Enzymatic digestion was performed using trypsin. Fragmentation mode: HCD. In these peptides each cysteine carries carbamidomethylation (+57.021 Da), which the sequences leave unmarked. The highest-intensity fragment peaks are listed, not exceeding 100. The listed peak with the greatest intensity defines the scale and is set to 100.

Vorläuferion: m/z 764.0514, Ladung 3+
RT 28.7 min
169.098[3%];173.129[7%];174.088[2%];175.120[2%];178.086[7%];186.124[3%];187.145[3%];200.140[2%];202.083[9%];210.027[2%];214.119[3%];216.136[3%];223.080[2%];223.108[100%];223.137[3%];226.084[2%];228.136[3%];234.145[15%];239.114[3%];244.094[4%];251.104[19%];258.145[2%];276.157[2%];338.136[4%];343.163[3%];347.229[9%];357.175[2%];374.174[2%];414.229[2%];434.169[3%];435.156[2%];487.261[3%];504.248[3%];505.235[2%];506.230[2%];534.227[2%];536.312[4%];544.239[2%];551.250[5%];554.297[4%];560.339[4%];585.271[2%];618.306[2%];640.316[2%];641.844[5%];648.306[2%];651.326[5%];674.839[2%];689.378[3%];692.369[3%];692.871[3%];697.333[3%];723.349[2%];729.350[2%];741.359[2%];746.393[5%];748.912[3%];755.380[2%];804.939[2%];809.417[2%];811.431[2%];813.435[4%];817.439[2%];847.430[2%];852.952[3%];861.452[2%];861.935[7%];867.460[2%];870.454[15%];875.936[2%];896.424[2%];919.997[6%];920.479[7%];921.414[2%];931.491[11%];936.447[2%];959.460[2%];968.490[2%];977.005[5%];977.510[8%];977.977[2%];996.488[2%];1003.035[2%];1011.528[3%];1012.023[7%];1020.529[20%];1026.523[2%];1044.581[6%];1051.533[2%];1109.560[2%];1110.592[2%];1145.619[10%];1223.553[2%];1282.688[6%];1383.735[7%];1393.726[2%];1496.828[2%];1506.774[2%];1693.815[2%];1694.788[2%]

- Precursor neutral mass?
  It comes to 2289.132 Da, via (m/z − 1.00728) × 3.

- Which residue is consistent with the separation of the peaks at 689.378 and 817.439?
  The gap equals 128.061 and corresponds to glutamine (Q), which has a residue mass of 128.059.

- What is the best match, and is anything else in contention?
  SYSNVNELTHTINQENVLSK (confident)

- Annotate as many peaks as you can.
  234.145 = y(2), 347.229 = y(3), 560.339 = y(5), 689.378 = y(6), 817.439 = y(7), 931.491 = y(8), 1044.581 = y(9), 1145.619 = y(10), 1282.688 = y(11), 641.844 = y(11)²⁺, 1383.735 = y(12), 692.369 = y(12)²⁺, 1496.828 = y(13), 748.912 = y(13)²⁺, 813.435 = y(14)²⁺, 870.454 = y(15)²⁺, 919.997 = y(16)²⁺, 977.005 = y(17)²⁺, 1020.529 = y(18)²⁺, 251.104 = b(2), 338.136 = b(3), 551.250 = b(5), 216.136 = y(2)-H2O, 861.452 = y(15)-H2O²⁺, 861.935 = y(15)-NH3²⁺, 968.490 = y(17)-NH3²⁺, 1011.528 = y(18)-H2O²⁺, 1012.023 = y(18)-NH3²⁺, 434.169 = b(4)-H2O, 435.156 = b(4)-NH3, 534.227 = b(5)-NH3, 223.108 = a(2), 174.088 = internal-SN-CO, 186.124 = internal-NV-CO, 200.140 = internal-IN-CO, 202.083 = internal-SN, 214.119 = internal-NV, 226.084 = internal-NE-H2O, 228.136 = internal-IN, 239.114 = internal-TH, 244.094 = internal-NE, 343.163 = internal-VNE, 692.871 = y(12)²⁺ iso1, 977.510 = y(17)²⁺ iso1

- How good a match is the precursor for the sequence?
  From the calculated m/z, 764.0485, an error of +3.8 ppm follows.

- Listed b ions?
  b2, b3 and b5.